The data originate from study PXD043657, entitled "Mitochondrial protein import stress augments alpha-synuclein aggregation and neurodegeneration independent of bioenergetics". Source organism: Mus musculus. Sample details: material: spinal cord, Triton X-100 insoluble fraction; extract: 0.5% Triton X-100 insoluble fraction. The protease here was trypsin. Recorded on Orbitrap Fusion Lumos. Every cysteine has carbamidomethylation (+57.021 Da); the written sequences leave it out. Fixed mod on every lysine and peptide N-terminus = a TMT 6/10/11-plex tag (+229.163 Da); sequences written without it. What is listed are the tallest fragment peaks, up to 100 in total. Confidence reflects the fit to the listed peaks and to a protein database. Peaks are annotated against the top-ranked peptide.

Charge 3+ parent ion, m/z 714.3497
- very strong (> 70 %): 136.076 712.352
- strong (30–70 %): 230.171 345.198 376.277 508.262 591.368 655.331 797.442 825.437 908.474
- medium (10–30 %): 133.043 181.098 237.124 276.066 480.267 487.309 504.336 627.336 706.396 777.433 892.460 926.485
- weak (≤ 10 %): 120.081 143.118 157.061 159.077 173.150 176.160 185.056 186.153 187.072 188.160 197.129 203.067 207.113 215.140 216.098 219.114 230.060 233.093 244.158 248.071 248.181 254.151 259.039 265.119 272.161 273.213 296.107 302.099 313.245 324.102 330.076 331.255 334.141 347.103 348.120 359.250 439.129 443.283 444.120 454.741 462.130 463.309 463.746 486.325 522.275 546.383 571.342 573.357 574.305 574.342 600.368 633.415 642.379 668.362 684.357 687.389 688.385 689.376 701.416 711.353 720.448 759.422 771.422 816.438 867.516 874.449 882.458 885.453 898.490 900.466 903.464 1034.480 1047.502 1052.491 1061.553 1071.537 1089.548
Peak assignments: 376.277 -> y1 +K, 504.336 -> y2 +Q, 591.368 -> y3 +S, 706.396 -> y4 +D, 777.433 -> y5 +A, 892.460 -> y6 +D, 1052.491 -> y7 +C, 345.198 -> b1 +D, 508.262 -> b2 +Y, 655.331 -> b3 +F, 712.352 -> b4 +G, 825.437 -> b5 +L, 926.485 -> b6 +T, 1089.548 -> b7 +Y, 359.250 -> y1-NH3, 486.325 -> y2-H2O, 487.309 -> y2-NH3, 244.158 -> y2-NH3(2+), 573.357 -> y3-H2O, 574.342 -> y3-NH3, 688.385 -> y4-H2O, 759.422 -> y5-H2O, 874.449 -> y6-H2O, 1034.480 -> y7-H2O, 908.474 -> b6-H2O, 1071.537 -> b7-H2O, 480.267 -> a2, 627.336 -> a3, 684.357 -> a4, 797.442 -> a5, 898.490 -> a6, 1061.553 -> a7, 159.077 -> internal-DA-CO, 185.056 -> internal-DS-H2O, 187.072 -> internal-DA, 197.129 -> internal-LT-H2O, 203.067 -> internal-DS, 215.140 -> internal-LT, 216.098 -> internal-SQ, 237.124 -> internal-TY-CO, 248.071 -> internal-CD-CO, 254.151 -> internal-GLT-H2O, 265.119 -> internal-TY, 272.161 -> internal-GLT, 276.066 -> internal-CD, 296.107 -> internal-YC-CO, 302.099 -> internal-DAD, 324.102 -> internal-YC, 347.103 -> internal-CDA, 439.129 -> internal-YCD, 462.130 -> internal-CDAD, 120.081 -> immonium F, 133.043 -> immonium C(cam), 136.076 -> immonium Y, 230.171 -> whole tag
Best candidate: DYFGLTYCDADSQK 99%
Monoisotopic mass: 2140.0189 Da | Error: +3.9 ppm | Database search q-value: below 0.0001 | Source protein: Erythrocyte membrane protein band 4.1 like 1 (Epb41l1, E9PV14) | Organism: Mus musculus | Measured neutral mass: 2140.027 Da | Order not shown by the fragments: none